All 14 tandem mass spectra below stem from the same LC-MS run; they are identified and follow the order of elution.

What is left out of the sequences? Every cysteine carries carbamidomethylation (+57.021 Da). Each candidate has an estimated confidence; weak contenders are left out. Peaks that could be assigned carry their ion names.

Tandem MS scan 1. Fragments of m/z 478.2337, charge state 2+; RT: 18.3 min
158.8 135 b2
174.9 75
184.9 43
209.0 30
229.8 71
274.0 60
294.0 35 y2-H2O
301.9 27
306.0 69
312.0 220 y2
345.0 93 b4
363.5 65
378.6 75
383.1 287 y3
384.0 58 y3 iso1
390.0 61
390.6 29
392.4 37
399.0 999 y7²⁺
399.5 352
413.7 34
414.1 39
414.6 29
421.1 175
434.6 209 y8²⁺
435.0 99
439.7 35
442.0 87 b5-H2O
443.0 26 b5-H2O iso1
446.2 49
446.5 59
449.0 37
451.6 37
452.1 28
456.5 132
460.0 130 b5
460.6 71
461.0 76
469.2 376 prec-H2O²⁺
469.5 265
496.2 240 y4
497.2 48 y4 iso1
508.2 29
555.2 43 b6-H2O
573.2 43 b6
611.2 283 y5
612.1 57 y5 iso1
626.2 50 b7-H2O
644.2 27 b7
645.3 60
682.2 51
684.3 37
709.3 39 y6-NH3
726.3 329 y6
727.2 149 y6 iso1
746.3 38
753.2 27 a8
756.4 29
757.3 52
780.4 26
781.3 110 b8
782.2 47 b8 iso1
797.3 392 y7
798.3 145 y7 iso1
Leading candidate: SAADDLAHR
Confidence: 99%
Mods: none
Formula: C38H62N14O15
Explained intensity: 65%

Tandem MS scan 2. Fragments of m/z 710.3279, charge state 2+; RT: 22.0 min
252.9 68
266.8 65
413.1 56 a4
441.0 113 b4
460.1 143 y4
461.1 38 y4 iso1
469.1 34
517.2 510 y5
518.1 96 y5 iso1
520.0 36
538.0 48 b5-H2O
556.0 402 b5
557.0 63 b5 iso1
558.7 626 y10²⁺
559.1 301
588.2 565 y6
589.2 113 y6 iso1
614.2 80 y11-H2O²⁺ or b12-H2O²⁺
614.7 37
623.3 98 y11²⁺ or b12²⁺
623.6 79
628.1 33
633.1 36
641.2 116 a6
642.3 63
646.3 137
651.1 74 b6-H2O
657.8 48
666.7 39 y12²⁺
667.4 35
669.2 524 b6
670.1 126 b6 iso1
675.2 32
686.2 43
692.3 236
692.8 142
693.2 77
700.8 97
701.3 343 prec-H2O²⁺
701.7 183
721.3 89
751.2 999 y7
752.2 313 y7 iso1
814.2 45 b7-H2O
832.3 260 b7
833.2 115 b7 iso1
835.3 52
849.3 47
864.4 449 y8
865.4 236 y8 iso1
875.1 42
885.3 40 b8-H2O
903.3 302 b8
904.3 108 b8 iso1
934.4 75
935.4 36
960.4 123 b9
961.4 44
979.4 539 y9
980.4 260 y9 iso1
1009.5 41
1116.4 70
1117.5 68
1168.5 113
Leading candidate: SSEHDIYAGPSTR
Confidence: 99%
Mods: none
Formula: C59H90N18O23
Explained intensity: 76%

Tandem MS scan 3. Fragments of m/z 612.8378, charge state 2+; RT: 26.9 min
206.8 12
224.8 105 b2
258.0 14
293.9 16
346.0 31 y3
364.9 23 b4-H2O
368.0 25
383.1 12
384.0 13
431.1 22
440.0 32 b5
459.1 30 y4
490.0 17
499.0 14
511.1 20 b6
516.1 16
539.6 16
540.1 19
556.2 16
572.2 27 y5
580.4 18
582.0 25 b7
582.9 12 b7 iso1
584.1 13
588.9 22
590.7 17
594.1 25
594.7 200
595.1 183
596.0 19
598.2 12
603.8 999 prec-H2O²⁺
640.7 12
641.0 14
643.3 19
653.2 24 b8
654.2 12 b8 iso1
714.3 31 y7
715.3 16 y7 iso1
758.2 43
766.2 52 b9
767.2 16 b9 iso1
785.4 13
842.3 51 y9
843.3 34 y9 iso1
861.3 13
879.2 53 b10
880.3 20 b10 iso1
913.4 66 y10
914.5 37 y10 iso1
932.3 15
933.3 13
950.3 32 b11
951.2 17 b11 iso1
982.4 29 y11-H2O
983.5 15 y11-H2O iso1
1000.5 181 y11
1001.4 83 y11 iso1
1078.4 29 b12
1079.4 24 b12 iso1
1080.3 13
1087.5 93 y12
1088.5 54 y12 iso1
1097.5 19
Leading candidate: HSSAGAAALLAQK
Confidence: 99%
Mods: none
Formula: C52H89N17O17
Explained intensity: 72%

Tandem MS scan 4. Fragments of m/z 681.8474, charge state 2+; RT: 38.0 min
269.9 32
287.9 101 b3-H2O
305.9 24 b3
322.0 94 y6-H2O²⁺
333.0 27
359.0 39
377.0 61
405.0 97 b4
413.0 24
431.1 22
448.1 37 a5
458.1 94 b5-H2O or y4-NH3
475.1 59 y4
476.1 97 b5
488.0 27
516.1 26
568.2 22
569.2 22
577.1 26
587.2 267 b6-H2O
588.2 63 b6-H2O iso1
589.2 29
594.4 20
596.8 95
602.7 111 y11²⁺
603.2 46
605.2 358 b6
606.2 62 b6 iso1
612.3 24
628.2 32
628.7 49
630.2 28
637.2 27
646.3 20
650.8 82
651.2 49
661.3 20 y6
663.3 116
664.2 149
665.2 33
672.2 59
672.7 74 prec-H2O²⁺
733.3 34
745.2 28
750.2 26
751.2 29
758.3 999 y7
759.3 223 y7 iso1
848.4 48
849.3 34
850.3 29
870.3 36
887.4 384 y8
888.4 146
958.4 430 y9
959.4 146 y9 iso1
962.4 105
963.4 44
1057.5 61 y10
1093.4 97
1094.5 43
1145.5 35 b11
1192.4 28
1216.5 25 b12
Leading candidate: GTFVAEPSVEQAK
Confidence: 99%
Mods: none
Formula: C60H95N15O21
Explained intensity: 67%

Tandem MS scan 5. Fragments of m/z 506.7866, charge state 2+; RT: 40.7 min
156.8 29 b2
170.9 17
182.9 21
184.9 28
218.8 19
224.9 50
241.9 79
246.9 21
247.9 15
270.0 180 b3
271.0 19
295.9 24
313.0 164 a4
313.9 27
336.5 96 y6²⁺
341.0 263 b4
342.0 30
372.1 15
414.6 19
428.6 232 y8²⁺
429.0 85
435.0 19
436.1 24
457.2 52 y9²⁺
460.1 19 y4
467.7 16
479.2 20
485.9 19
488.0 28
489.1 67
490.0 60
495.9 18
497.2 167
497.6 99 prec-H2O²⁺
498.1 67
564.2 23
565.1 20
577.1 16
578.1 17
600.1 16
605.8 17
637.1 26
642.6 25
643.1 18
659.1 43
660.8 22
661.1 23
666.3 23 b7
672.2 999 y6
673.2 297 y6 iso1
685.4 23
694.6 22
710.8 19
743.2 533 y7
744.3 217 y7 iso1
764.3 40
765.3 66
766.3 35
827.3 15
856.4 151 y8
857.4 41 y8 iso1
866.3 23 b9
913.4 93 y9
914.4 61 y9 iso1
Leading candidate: VGIAPDLAEK
Confidence: 99%
Mods: none
Formula: C45H77N11O15
Explained intensity: 71%

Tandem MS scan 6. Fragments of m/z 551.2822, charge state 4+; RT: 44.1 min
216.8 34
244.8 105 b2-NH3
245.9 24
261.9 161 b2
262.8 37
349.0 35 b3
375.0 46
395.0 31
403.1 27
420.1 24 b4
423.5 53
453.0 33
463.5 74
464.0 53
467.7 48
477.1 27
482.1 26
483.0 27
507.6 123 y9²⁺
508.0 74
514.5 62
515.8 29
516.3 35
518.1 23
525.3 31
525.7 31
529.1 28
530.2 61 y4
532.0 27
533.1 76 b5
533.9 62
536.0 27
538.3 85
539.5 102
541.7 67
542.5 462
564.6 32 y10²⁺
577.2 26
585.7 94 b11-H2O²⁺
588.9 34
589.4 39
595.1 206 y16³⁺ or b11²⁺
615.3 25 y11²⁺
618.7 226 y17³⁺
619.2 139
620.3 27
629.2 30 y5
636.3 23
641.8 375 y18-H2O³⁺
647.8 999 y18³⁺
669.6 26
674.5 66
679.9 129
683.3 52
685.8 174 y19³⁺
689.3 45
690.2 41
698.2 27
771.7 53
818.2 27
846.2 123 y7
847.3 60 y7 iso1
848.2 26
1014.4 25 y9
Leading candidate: FNSALKPSQTNPAGCVFHVK
Confidence: 99%
Mods: only the fixed ones
Formula: C98H152N28O28S
Explained intensity: 55%

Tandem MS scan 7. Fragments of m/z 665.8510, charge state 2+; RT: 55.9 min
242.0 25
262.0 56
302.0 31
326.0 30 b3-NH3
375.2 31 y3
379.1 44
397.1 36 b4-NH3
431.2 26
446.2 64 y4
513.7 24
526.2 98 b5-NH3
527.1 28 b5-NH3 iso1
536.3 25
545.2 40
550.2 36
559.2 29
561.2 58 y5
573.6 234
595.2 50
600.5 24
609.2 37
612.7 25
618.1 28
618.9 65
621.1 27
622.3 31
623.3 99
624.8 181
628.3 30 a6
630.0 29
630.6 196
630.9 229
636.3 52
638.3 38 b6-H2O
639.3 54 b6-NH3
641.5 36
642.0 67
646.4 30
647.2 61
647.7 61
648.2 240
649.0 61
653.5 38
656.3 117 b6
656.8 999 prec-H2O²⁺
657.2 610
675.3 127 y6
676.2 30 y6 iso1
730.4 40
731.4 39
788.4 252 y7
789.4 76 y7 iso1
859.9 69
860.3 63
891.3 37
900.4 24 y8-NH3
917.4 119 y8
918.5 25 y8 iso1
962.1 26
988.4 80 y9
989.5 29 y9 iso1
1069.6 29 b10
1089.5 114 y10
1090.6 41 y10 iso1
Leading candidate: QLTAELNDALSR
Confidence: 99%
Mods: none
Formula: C55H95N17O21
Explained intensity: 45%

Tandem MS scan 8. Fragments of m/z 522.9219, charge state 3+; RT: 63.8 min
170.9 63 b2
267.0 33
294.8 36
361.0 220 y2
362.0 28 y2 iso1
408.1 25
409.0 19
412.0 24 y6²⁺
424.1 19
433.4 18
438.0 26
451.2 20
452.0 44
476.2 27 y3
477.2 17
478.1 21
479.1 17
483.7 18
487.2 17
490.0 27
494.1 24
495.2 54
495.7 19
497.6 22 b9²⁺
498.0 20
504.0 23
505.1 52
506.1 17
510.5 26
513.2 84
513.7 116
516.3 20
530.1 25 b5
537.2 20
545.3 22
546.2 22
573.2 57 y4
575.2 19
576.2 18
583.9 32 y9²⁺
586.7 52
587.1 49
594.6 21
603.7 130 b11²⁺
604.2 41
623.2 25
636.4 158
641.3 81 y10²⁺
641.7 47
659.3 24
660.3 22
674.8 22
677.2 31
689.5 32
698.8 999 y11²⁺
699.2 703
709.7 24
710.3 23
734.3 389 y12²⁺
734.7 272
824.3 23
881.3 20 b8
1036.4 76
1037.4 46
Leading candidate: VADDETLHLPDWR
Confidence: 99%
Mods: none
Formula: C69H103N19O23
Explained intensity: 45%

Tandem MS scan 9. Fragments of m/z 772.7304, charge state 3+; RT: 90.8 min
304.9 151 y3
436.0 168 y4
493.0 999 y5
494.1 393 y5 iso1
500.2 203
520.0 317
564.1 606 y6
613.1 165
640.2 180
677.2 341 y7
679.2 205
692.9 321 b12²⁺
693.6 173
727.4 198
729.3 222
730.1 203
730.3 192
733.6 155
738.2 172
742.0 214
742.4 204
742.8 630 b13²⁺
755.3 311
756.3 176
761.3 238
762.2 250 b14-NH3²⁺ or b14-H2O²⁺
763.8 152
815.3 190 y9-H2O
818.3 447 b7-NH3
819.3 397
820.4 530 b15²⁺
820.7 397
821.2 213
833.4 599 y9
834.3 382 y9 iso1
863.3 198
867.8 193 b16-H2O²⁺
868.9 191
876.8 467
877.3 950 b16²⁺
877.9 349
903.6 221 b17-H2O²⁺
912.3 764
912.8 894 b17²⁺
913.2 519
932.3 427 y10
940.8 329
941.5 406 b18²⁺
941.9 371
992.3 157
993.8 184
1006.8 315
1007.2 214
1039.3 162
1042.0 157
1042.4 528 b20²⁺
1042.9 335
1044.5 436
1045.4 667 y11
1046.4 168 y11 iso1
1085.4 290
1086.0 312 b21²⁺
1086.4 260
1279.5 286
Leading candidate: SVVYKEEEGSYLVGVLAGMASK
Confidence: 90%
Mods: none
Formula: C103H166N24O34S
Explained intensity: 50%

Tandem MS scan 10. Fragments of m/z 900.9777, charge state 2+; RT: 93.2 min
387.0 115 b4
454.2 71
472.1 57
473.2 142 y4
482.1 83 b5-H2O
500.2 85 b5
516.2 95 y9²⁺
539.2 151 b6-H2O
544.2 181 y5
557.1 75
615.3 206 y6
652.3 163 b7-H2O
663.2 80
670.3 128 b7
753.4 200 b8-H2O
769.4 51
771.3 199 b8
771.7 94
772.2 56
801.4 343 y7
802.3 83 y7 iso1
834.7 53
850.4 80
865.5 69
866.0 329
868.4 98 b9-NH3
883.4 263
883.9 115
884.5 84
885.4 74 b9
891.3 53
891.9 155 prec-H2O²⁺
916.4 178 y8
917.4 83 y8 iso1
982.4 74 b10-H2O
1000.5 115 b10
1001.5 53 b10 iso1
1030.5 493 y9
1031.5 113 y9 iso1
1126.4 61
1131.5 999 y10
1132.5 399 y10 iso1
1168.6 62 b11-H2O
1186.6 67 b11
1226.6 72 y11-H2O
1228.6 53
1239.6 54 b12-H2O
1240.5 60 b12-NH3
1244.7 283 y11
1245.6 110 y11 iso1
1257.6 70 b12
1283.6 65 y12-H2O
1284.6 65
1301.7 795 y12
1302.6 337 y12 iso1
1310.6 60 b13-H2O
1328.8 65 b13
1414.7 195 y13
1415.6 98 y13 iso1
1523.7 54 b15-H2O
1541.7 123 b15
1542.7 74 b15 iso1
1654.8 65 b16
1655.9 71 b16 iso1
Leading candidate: IGTDLGLTNDWAANVIK
Confidence: 99%
Mods: none
Formula: C80H129N21O26
Explained intensity: 82%

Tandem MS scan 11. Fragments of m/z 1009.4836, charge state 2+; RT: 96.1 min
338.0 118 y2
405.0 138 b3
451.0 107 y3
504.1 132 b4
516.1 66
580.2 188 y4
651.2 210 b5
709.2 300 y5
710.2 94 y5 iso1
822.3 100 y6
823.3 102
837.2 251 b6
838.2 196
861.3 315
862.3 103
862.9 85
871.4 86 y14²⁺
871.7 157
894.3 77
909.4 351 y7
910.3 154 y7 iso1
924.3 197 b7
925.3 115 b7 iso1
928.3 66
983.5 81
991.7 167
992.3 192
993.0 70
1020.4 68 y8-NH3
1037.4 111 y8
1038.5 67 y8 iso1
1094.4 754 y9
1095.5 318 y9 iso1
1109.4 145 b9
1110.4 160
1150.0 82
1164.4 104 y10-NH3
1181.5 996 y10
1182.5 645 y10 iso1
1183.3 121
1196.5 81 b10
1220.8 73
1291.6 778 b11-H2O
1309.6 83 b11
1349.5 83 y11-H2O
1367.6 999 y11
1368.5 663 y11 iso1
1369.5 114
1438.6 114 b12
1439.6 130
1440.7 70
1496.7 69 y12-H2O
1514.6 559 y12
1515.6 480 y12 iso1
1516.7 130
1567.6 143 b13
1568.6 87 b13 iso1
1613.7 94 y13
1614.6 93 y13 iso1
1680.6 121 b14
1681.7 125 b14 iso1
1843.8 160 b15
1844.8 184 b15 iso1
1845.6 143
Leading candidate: FEQVFWSGQSLEELYR
Confidence: 99%
Mods: none
Formula: C94H132N22O28
Explained intensity: 80%

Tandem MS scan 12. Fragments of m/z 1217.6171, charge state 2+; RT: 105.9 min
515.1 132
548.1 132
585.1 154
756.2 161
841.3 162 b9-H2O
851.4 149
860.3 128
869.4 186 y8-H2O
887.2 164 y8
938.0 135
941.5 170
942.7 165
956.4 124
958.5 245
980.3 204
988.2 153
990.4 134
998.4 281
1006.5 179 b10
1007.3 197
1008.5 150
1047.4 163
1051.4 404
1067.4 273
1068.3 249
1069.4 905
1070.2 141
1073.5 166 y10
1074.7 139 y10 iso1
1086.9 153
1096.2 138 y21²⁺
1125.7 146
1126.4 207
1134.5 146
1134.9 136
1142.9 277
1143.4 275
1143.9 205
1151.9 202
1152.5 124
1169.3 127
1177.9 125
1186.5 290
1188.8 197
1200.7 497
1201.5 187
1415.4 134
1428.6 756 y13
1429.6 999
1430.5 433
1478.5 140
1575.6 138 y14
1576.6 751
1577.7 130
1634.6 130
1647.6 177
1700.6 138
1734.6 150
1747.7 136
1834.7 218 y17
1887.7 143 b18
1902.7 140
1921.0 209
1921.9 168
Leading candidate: GWVSGLTSAFPEESVQLVAATER
Confidence: 90%
Mods: none
Formula: C108H168N28O36
Explained intensity: 17%

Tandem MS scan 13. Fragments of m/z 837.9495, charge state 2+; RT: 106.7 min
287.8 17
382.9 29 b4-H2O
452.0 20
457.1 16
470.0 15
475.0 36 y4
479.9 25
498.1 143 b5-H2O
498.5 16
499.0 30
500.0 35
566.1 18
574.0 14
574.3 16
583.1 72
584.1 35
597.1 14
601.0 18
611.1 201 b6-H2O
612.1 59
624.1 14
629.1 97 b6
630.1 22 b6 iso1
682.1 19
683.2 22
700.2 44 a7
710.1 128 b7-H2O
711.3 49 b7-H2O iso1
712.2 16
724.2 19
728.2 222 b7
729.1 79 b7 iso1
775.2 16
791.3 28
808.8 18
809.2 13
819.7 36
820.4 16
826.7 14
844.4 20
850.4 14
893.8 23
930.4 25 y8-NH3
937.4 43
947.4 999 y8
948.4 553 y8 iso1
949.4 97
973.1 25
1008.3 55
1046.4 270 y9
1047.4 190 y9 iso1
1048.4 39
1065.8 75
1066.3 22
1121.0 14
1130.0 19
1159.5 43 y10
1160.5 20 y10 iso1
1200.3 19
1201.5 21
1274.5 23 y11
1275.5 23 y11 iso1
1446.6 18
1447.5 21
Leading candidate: EVGDDIVPYLVNLTK
Confidence: 99%
Mods: none
Formula: C76H123N17O25
Explained intensity: 73%

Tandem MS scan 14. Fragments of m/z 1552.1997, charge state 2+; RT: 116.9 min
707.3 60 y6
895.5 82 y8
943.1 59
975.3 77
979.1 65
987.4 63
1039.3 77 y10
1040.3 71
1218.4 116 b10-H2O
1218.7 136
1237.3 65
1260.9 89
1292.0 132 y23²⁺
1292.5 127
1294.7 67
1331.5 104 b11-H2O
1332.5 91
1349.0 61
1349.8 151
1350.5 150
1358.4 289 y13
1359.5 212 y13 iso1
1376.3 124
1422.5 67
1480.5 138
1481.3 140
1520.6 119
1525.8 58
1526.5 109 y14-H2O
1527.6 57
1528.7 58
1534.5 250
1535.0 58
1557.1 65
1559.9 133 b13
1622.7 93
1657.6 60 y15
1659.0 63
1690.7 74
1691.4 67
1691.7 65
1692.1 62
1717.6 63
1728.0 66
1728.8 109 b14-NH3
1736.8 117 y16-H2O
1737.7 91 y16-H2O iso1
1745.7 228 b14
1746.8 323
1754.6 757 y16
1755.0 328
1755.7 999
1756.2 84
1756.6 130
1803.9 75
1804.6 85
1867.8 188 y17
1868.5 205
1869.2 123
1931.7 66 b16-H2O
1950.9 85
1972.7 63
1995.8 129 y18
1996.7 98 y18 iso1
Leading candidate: EFDEFPTLEQLPLWGFDGSSTM[+15.9949]QAEGR
Confidence: 90%
Mods: oxidation on M22
Formula: C138H199N33O47S
Explained intensity: 37%

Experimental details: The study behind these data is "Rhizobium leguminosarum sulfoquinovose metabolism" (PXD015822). Sample origin: Rhizobium cf. leguminosarum. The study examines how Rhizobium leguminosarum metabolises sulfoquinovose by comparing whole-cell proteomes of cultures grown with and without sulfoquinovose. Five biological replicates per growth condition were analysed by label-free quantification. Conditions of this sample: material: whole cell lysate; treatment: sulfoquinovose. Proteins were subjected to digestion with trypsin. Spectra from LTQ Orbitrap Elite, fragmentation method CID. The fragment scans are low resolution (about ±0.5 m/z).